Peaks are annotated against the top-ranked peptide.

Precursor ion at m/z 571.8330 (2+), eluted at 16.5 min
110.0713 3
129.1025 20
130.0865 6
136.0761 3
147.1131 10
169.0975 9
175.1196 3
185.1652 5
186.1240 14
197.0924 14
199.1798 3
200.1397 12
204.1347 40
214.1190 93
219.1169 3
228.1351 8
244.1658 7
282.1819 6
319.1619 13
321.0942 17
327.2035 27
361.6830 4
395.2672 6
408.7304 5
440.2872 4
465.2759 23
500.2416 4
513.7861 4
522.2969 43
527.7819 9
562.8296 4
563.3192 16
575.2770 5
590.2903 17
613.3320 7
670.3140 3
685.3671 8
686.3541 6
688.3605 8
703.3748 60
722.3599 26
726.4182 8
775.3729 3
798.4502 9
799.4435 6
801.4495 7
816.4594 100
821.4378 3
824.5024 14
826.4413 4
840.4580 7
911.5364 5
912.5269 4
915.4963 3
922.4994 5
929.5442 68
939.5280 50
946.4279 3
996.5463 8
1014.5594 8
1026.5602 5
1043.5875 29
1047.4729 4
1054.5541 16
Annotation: y1 = 147.1131; y2 = 204.1347; y3 = 319.1619; y5 = 590.2903; y6 = 703.3748; y7 = 816.4594; y7++ = 408.7304; y8 = 929.5442; y8++ = 465.2759; y9 = 1043.5875; y9++ = 522.2969; b2 = 214.1190; b3 = 327.2035; b4 = 440.2872; b7 = 824.5024; b8 = 939.5280; b9 = 996.5463; y1-H2O = 129.1025; y1-NH3 = 130.0865; y6-H2O = 685.3671; y6-NH3 = 686.3541; y7-H2O = 798.4502; y8-H2O = 911.5364; y9-NH3 = 1026.5602; y9-NH3++ = 513.7861; b2-NH3 = 197.0924; b8-NH3 = 922.4994; a2 = 186.1240; precursor-H2O++ = 562.8296; precursor-NH3++ = 563.3192; internal NI-CO = 200.1397; internal NI = 228.1351
First choice: VNIIIRDDGK [99%]
Modifications: none | Elemental formula: C49H87N15O16 | Theoretical neutral mass: 1141.6455 Da | Cleavages seen: 8 of 9 | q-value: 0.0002

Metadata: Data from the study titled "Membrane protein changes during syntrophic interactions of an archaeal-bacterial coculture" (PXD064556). Species listed for the study: Nitratidesulfovibrio vulgaris str. Hildenborough and Methanococcus maripaludis S2. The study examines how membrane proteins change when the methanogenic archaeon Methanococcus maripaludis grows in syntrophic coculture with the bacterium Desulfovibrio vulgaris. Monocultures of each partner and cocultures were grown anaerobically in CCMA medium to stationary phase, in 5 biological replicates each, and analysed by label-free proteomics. Sample details: treatment: monoculture; material: whole cells; medium: CCMA medium, anaerobic, 37 °C; time: stationary phase. Digested with trypsin. Instrument: Orbitrap Exploris 480, HCD.